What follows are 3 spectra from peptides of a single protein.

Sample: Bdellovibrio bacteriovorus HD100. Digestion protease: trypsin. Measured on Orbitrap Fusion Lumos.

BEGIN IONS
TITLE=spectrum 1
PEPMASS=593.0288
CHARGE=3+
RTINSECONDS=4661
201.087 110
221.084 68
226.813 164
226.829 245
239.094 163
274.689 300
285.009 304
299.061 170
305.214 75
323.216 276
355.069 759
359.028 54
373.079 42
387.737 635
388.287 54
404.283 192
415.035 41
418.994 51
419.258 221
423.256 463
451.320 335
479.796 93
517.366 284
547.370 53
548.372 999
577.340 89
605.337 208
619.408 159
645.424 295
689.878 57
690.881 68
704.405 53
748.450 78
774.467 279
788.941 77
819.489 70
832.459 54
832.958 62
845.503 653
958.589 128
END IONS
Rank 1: [TMTpro]-VLQEALAEAPK[TMTpro] (0.99)
Peak annotations: y2 548.37 | b5 845.50 | y1 451.32 | y2^2 274.69 | b3 645.42 | b2 517.37 | b4 774.47 | b1 404.28 | y3 619.41 | b6 958.59 | int EA 201.09 | y4 748.45 | intact tag 305.21 | y5 819.49

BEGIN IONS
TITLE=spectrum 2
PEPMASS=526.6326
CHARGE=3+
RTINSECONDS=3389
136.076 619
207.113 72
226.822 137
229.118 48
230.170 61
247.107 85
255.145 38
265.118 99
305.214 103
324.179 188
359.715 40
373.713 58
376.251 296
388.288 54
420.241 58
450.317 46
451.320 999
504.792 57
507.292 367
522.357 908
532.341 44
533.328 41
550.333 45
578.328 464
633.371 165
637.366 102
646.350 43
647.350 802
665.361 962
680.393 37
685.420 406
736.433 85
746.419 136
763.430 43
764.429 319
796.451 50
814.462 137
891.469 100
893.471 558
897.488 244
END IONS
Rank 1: [TMTpro]-AMASVEYAK[TMTpro] (0.99)
Peak annotations: y1 451.32 | b4 665.36 | y2 522.36 | b4-H2O 647.35 | immonium Y 136.08 | b6 893.47 | b3 578.33 | y3 685.42 | b2 507.29 | b5 764.43 | b1 376.25 | y4 814.46 | b5-H2O 746.42 | intact tag 305.21 | a4 637.37 | a5 736.43 | y4-H2O 796.45 | int VE 229.12 | a3 550.33

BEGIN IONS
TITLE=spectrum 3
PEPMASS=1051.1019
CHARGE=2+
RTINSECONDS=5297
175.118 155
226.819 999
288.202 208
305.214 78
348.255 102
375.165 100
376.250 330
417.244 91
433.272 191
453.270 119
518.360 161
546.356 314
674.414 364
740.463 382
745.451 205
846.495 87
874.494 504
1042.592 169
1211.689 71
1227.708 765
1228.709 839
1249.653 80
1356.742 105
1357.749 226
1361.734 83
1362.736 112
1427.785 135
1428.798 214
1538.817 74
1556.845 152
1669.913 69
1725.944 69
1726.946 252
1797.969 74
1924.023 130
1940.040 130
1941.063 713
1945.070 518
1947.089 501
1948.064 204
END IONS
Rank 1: [TMTpro]-AGLQAEPNYLPLLELR (0.99)
Peak annotations: y10 13C 1228.71 | y10 1227.71 | b6 874.49 | y6 740.46 | b4 674.41 | b1 376.25 | b3 546.36 | y12 13C 1428.80 | y2 288.20 | b5 745.45 | b2 433.27 | precursor-NH3^2 1042.59 | a3 518.36 | y1 175.12 | y12 1427.79 | int PLLE 453.27 | b10 13C 1362.74 | y11 1356.74 | a1 348.26 | int PNY 375.17 | y3 417.24 | a6 846.50 | b10 1361.73 | intact tag 305.21 | y13-NH3 1538.82 | y15 1725.94

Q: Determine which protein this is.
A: Uncharacterized protein (Bd3119, Q6MIN4).

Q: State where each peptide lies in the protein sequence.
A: AMASVEYAK (341-349), VLQEALAEAPK (466-476), AGLQAEPNYLPLLELR (569-584).

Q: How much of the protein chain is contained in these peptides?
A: 6% coverage, from 36 of 590 residues.